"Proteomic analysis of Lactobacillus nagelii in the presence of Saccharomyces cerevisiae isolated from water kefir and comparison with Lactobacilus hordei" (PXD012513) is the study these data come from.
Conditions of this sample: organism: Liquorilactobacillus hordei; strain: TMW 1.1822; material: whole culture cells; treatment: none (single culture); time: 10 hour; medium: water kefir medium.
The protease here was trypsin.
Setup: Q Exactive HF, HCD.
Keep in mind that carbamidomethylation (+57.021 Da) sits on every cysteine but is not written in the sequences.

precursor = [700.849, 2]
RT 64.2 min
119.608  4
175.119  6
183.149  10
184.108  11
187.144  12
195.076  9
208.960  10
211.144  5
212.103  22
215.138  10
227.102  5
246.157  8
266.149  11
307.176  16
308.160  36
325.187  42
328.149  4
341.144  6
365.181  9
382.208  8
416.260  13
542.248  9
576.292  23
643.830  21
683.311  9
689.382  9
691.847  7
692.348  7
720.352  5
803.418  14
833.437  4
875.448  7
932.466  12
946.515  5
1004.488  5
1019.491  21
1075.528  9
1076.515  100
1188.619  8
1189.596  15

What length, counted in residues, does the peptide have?
Number of residues: 13.

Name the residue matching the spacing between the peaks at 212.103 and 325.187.
The separation is 113.084, consistent with leucine or isoleucine (L/I) at residue mass 113.084.

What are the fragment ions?
175.119 y1
246.157 y2
416.260 y4
576.292 y5
689.382 y6
803.418 y7
932.466 y8
1019.491 y9
1076.515 y10
1189.596 y11
643.830 y12(2+)
212.103 b2
325.187 b3
382.208 b4
195.076 b2-NH3
307.176 b3-H2O
308.160 b3-NH3
365.181 b4-NH3
184.108 a2
691.847 precursor-H2O(2+)
183.149 PI-CO internal
211.144 PI internal
692.348 precursor-H2O(2+) isotope

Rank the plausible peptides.
NPIGSENICGLAR
Chance of being right: 0.99
Competing matches: none close